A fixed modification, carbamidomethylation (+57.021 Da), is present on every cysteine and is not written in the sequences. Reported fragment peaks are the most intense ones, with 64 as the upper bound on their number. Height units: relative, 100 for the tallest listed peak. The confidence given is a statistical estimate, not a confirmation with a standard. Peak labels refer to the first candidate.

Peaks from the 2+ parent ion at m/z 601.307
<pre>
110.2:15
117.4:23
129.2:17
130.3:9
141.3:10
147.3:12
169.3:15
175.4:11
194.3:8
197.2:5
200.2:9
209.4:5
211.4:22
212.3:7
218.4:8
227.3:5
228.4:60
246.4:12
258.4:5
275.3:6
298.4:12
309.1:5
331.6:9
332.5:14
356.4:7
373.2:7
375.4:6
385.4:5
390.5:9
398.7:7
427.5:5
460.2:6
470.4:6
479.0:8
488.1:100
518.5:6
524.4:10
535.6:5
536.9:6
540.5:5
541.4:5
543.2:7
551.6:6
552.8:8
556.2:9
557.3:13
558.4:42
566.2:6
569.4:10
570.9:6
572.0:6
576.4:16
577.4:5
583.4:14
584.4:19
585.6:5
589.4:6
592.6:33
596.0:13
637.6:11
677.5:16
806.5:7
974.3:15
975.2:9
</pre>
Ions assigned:
y1: 147.3
y2: 218.4
y4: 390.5
y6: 576.4
y7: 677.5
y8: 806.5
y10++: 488.1
b2: 228.4
y1-H2O: 129.2
y4-NH3: 373.2
b2-NH3: 211.4
a2 or y2-H2O: 200.2
precursor-H2O++: 592.6
y6 13C: 577.4
Best candidate: VQPAETGETAAK (secure)
Mods: none; Chemical formula: C50H84N14O20; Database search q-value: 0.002; Species: Mus musculus; Precursor neutral mass: 1200.599 Da; Residues whose order the peaks leave open: V1-Q2, P3-A4, G7-E8, T9-A10

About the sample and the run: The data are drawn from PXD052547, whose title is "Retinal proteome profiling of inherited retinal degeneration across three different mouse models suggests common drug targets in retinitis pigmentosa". The sample is from Mus musculus. The study profiles the retinal proteome of three inherited retinal degeneration mouse models (rd10, RhoP23H/WT and Rpe65 knockout) against age- and sex-matched wild-type mice to find shared disease pathways and drug targets in retinitis pigmentosa. Cohorts were raised at two institutions and measured in three facilities with data-dependent or data-independent acquisition. The runs here are P23H heterozygous retinas from one data-dependent acquisition cohort. Recorded for this sample: material: retina; genotype: RhoP23H/WT heterozygous; health: retinitis pigmentosa model (autosomal dominant). Digestion: trypsin. Data were collected with HCD fragmentation on Orbitrap Fusion Lumos. Expect fragment mass errors of up to 0.5 m/z.